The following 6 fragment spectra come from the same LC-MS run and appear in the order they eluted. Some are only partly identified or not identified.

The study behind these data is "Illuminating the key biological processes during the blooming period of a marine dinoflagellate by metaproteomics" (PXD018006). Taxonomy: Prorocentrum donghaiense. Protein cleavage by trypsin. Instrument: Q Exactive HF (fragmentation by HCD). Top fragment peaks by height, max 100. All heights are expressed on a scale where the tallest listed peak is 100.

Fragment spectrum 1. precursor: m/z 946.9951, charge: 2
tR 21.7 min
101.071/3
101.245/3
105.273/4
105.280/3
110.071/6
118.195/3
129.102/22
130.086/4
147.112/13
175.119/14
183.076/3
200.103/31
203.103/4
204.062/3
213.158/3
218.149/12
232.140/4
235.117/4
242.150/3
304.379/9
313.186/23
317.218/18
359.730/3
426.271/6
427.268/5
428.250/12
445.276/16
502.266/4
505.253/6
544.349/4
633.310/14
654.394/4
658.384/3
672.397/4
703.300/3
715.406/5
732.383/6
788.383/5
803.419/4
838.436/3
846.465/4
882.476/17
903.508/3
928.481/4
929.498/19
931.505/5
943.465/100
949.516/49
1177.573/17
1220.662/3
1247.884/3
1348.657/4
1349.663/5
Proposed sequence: AQLLMDRDPHGNVQVAK isolated at M+1, probability 0.99
Measured neutral mass: 1891.976 Da (M+1 peak)
Peak identities:
101.071: imm Q
110.071: imm H
129.102: y1-H2O
130.086: y1-NH3
147.112: y1
183.076: b2-NH3
200.103: b2
218.149: y2
235.117: internal PH
242.150: internal QL
313.186: b3
317.218: y3
426.271: b4
427.268: y4-H2O
428.250: y4-NH3
445.276: y4
505.253: internal PHGNV
544.349: y5
633.310: internal PHGNVQ
658.384: y6
715.406: y7
788.383: b14^2
838.436: y15-NH3^2
943.465: b8
949.516: y9
1177.573: b10
1220.662: y11
1348.657: b12
1349.663: b12 isotope

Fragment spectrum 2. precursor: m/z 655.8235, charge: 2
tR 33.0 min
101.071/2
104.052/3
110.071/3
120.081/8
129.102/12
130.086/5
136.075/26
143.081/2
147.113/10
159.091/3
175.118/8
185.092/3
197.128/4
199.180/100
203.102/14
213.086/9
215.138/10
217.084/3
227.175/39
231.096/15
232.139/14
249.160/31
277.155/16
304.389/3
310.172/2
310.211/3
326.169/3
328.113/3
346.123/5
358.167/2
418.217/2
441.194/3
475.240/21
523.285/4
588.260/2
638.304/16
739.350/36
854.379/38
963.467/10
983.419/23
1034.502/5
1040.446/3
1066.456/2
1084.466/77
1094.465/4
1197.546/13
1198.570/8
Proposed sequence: unidentified
Measured neutral mass: 1309.632 Da

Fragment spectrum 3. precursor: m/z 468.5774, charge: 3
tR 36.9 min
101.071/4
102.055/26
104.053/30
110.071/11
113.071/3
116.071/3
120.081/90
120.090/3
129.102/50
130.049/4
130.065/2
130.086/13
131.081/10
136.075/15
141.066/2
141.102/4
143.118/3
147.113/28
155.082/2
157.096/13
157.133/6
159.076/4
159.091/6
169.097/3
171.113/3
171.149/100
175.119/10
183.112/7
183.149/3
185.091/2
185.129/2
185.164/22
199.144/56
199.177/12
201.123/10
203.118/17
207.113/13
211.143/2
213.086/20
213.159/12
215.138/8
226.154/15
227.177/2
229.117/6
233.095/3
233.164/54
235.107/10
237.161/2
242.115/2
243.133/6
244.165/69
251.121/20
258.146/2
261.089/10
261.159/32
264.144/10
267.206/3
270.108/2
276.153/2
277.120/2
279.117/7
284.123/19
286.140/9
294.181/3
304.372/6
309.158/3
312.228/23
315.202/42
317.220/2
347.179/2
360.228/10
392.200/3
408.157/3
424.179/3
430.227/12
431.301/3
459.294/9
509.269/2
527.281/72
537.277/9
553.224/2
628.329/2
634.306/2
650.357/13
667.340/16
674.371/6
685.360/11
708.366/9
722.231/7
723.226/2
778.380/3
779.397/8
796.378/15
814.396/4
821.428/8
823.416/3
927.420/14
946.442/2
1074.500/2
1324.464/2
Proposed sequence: no peptide assigned
Measured neutral mass: 1402.710 Da

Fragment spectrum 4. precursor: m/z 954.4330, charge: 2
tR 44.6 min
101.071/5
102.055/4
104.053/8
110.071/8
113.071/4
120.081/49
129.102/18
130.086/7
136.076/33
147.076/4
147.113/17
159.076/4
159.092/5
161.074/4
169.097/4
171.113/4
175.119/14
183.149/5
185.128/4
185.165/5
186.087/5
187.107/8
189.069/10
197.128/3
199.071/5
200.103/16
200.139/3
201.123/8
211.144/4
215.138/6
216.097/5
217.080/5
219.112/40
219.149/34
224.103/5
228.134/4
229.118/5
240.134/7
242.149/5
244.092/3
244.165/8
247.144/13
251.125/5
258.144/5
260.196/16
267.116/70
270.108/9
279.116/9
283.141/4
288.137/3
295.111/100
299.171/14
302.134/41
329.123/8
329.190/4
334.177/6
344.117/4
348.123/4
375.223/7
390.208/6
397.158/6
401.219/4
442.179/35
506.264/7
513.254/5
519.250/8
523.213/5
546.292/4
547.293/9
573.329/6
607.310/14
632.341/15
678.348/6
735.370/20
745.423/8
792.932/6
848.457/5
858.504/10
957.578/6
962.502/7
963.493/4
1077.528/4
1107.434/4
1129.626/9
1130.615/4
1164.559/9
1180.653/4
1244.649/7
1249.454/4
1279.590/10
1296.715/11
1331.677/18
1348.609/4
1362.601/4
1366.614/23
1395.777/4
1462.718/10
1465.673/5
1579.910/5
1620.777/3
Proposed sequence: YMFVSN[+0.9840]SDNLGATMDLK isolated at M+1, probability 0.90
Measured neutral mass: 1906.851 Da (M+1 peak)
Peak identities:
104.053: imm M
120.081: imm F
129.102: y1-H2O
130.086: y1-NH3
136.076: imm Y
147.113: y1
169.097: internal VS-H2O
171.113: internal LG
187.107: internal VS
200.139: internal NL-CO
201.123: internal DL-CO
219.149: internal FV-CO
228.134: internal NL
229.118: internal DL
242.149: internal LGA
247.144: internal FV
260.196: y2
267.116: a2
279.116: internal MF
295.111: b2
302.134: internal VSN[+0.9840]
334.177: internal FVS
348.123: internal TMD
375.223: y3
442.179: b3
506.264: y4
607.310: y5
678.348: y6
735.370: y7
848.457: y8
962.502: y9
1077.528: y10
1164.559: y11
1279.590: y12
1348.609: y13-H2O
1366.614: y13
1465.673: y14

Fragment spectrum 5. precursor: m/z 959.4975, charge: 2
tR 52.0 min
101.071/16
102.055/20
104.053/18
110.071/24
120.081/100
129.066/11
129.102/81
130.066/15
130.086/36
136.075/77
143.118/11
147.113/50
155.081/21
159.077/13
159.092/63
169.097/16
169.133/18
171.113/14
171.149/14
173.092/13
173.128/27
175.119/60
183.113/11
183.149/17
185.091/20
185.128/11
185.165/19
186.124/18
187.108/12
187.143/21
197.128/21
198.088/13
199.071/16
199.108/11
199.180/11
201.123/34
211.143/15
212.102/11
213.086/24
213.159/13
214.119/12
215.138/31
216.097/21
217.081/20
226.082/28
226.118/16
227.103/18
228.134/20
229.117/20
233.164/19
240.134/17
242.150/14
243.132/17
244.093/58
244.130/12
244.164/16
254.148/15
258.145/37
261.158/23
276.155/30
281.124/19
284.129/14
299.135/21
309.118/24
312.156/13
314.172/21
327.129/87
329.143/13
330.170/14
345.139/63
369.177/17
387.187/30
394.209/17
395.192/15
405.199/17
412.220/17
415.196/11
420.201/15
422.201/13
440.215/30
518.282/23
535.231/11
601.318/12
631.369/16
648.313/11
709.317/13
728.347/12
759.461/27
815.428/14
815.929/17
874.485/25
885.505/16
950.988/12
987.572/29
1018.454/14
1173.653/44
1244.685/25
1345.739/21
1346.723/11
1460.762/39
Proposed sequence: no peptide assigned
Measured neutral mass: 1916.980 Da

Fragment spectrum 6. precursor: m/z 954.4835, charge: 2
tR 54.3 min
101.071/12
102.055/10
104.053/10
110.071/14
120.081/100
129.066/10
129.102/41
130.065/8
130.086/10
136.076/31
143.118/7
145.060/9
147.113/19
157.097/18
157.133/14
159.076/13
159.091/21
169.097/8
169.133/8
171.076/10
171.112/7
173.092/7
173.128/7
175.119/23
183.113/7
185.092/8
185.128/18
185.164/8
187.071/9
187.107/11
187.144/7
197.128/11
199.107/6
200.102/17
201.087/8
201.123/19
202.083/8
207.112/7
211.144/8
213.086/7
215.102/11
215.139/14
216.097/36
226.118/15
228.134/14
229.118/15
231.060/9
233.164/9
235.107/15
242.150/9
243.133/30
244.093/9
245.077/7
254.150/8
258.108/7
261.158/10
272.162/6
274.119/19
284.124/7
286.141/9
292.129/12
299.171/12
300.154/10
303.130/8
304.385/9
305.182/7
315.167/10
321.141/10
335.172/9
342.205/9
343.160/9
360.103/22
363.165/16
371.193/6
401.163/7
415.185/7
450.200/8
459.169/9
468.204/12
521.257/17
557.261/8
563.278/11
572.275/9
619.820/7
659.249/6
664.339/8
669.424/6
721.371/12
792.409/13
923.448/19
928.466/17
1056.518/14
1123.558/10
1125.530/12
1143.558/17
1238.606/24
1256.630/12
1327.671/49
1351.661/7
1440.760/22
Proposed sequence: GVVDADLN[+0.9840]SIMASISEGTK, probability 0.65; GVVDADLNSIMASISEGTK isolated at M+1, probability 0.25
The 1 Da shift has two readings: isotope or deamidation.
Measured neutral mass: 1906.952 Da
Peak identities (top candidate):
102.055: imm E
104.053: imm M
129.102: a2
130.086: y1-NH3
147.113: y1
157.097: b2
305.182: y3
371.193: b4
521.257: y5
557.261: b6
721.371: y7
792.409: y8
923.448: y9
1123.558: y11